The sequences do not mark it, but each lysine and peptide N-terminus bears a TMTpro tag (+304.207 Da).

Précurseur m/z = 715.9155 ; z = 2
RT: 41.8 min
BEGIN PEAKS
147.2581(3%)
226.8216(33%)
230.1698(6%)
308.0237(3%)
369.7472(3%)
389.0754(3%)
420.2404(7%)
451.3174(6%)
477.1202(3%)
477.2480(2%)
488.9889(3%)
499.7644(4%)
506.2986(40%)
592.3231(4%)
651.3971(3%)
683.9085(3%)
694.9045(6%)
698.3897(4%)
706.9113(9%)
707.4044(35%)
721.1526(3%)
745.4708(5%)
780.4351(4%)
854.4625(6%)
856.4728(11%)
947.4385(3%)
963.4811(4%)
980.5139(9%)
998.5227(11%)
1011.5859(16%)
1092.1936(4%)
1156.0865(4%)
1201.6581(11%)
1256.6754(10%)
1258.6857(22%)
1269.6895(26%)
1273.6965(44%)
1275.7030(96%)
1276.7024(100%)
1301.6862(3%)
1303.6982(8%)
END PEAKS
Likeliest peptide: DGFRAEK, 0.35; else something unlisted, 0.65
Neutral mass: 1429.816 Da
Peak annotations: 420.2404 is b(1), 451.3174 is y(1), 506.2986 is y(6)²⁺, 651.3971 is y(3), 706.9113 is precursor-H2O²⁺, 707.4044 is precursor-NH3²⁺, 780.4351 is b(4), 963.4811 is b(6)-NH3, 980.5139 is b(6), 1011.5859 is y(6)

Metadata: Digestion of the proteins employed trypsin. The mass spectrometer used for acquisition was Orbitrap Fusion Lumos.